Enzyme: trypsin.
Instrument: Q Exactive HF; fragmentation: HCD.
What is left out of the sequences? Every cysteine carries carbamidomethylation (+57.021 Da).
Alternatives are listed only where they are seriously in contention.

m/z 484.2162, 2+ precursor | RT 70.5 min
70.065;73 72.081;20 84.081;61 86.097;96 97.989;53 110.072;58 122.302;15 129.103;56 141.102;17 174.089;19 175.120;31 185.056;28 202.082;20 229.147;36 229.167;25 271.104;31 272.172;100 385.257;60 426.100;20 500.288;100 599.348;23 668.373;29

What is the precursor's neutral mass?
966.418 Da = 2 × (m/z − 1.00728).

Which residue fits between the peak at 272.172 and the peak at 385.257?
It works out to 113.085, which fits leucine or isoleucine (L/I) (residue mass 113.084).

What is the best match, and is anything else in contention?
{"SNS[Phospho]VDIPR": "99%"}

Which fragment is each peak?
175.120: y1, 272.172: y2, 385.257: y3, 500.288: y4, 599.348: y5, 202.082: b2, 668.373: y6-H3PO4, 185.056: b2-NH3, 271.104: b3-H3PO4, 174.089: a2, 70.065: imm. P, 72.081: imm. V, 86.097: imm. L/I

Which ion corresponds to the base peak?
m/z 500.288 represents y4, namely the last 4 residues (DIPR), charge 1+.

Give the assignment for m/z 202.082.
You are looking at b2 at m/z 202.082, which corresponds to the first 2 residues (SN), charge 1+.